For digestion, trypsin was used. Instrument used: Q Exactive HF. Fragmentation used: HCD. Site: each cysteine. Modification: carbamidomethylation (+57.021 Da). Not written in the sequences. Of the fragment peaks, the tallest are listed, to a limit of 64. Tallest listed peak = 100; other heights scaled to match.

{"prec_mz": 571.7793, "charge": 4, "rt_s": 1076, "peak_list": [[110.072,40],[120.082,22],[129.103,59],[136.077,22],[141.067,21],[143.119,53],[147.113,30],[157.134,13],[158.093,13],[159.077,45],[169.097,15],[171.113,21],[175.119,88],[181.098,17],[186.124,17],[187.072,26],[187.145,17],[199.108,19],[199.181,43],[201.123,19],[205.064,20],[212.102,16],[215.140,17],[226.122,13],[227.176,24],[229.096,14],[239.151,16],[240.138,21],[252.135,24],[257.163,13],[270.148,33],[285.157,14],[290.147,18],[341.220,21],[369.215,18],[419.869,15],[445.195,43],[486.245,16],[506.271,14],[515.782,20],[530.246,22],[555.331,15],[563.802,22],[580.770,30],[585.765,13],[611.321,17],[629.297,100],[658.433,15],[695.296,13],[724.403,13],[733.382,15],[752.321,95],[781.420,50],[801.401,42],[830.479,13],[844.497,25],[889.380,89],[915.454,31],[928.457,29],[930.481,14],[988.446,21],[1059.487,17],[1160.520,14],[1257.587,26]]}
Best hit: GEQKPALGM[Oxidation]VPTAVHGFEEDR - 99%
Modified residues: oxidation on M9
Molecular formula: C98H154N28O33S
Error: -3.2 ppm
Matched intensity: 59%
Bonds covered: 14 of 20
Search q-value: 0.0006
Order not fixed by the main ion series: G1-E2, Q3-A6, F17-E19
Peak annotations: y1 +R at 175.119, y2 +D at 290.147, y5 +FEE at 695.296, y6 +G at 752.321, y7 +H at 889.380, y7++ at 445.195, y8 +V at 988.446, y9 +A at 1059.487, y9++ at 530.246, y10++ +T at 580.770, y11 +P at 1257.587, y11++ at 629.297, y11+++ at 419.869, b2 +GE at 187.072, b6 at 611.321, b7 +L at 724.403, b8 +G at 781.420, b9 +M[Oxidation] at 928.457, y1-NH3 at 158.093, a2 at 159.077, internal-LG-CO at 143.119, internal-PA at 169.097, internal-LG at 171.113, internal-PT-H2O at 181.098, internal-PT at 199.108, internal-GM[Oxidation] at 205.064, internal-QK at 257.163, internal-VPTA at 369.215, internal-PTAVH at 506.271, Imm-H at 110.072, Imm-F at 120.082